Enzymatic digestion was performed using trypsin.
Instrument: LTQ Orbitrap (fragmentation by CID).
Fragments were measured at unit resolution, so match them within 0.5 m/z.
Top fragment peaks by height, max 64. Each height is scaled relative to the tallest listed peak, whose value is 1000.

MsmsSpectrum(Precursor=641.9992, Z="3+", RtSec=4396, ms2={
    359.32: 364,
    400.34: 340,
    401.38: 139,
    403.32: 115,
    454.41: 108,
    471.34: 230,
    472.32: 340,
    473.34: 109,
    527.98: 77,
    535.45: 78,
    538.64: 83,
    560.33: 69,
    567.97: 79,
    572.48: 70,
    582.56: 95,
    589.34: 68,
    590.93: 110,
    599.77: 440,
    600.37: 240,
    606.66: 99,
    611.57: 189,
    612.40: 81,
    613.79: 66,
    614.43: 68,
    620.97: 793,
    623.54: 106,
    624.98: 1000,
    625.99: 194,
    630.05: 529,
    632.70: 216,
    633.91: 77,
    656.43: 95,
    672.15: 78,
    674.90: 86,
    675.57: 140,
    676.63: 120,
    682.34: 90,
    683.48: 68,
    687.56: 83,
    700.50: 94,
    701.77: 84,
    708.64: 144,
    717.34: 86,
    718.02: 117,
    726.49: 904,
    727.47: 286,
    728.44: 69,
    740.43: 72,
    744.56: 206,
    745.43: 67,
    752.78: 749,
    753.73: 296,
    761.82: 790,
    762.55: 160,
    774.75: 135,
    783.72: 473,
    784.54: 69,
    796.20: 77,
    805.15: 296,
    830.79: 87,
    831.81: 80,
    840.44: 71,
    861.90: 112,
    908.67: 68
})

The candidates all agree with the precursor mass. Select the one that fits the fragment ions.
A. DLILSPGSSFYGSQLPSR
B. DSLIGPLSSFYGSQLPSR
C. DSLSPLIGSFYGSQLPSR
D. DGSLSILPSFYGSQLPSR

C = DSLSPLIGSFYGSQLPSR. Series b and y, matched ions: 9 for A, 11 for B, 16 for C and 9 for D.

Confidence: secure
Annotated peaks:
* 359.32 = y3
* 472.32 = y4
* 600.37 = y5
* 687.56 = y6
* 744.56 = y7
* 527.98 = y9++
* 599.77 = y11++
* 656.43 = y12++
* 761.82 = y14++
* 805.15 = y15++
* 861.90 = y16++
* 403.32 = b4
* 726.49 = b7
* 783.72 = b15++
* 454.41 = y8++ or y4-H2O
* 590.93 = b11++ or y11-H2O++
* 473.34 = y4 13C
* 727.47 = b7 13C
* 745.43 = y7 13C